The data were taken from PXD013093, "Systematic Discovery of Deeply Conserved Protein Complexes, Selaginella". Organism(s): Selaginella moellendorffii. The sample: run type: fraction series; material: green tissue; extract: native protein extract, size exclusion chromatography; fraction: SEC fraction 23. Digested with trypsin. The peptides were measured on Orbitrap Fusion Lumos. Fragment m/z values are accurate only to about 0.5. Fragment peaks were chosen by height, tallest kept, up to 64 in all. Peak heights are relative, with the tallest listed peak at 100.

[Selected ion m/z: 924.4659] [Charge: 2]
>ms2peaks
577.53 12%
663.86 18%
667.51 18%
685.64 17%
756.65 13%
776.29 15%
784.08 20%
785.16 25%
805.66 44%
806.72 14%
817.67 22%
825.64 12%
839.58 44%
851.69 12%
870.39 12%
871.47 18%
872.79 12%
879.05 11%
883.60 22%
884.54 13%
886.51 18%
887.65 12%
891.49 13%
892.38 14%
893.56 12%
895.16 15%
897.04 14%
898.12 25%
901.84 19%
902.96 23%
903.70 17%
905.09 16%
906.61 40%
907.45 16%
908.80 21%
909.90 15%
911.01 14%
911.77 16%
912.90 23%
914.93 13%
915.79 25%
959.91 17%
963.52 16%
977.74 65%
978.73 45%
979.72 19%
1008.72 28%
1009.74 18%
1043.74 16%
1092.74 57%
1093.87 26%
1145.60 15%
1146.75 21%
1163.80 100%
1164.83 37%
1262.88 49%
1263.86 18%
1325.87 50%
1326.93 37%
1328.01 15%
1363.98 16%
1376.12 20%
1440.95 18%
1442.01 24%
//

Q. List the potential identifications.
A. TLEELVADGDSSLENKK, probability 99%

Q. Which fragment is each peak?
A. 805.66: y7; 977.74: y9; 1092.74: y10; 1163.80: y11; 1262.88: y12; 817.67: y15(2+); 685.64: b6; 756.65: b7; 1043.74: b10; 903.70: y8-NH3; 1146.75: y11-NH3; 667.51: b6-H2O; 915.79: parent-H2O(2+); 806.72: y7 isotope; 978.73: y9 isotope; 1093.87: y10 isotope; 1164.83: y11 isotope; 1263.86: y12 isotope

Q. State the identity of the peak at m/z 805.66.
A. The peak at m/z 805.66 is y7: the last 7 residues (SSLENKK), charge 1+.

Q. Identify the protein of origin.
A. CBS domain-containing protein (SELMODRAFT_402169, D8QPT7), residues 5 to 21; the same sequence is also encoded elsewhere (other genes: 1).

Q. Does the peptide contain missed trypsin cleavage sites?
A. No cut occurred after K16, so the count is 1.